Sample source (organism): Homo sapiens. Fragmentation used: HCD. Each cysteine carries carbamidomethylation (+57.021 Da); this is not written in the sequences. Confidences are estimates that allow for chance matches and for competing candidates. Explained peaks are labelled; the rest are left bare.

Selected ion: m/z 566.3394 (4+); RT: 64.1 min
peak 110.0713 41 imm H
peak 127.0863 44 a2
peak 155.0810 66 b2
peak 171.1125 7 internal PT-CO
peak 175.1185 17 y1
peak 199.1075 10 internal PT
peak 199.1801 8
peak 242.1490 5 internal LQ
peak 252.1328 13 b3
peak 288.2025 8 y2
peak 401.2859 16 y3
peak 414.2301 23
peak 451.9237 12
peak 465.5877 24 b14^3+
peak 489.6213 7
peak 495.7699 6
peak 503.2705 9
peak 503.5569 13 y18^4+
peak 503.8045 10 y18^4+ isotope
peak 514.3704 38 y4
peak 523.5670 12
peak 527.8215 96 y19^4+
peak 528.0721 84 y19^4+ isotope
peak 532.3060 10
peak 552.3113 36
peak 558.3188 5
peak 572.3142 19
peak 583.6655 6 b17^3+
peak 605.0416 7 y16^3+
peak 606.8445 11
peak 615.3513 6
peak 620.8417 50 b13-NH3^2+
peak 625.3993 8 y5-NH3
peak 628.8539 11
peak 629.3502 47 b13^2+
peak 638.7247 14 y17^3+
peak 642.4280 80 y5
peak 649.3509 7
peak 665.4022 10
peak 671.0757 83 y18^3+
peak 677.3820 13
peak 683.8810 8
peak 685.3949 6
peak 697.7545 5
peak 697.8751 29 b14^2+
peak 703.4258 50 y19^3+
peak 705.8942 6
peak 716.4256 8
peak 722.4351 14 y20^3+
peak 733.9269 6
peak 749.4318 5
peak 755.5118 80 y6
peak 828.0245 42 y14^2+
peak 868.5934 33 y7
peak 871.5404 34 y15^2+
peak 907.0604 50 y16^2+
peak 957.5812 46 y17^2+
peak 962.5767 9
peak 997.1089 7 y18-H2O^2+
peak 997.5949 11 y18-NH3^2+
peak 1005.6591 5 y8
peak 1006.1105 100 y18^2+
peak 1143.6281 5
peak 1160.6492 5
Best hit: PGPPTASPSRPVLHLLQLLLR (near certain)
Modified residues: none
Elemental formula: C104H176N30O26
Error: -3.8 ppm
Explained intensity: 83%
Bond coverage: 15 of 20
Taxon: Homo sapiens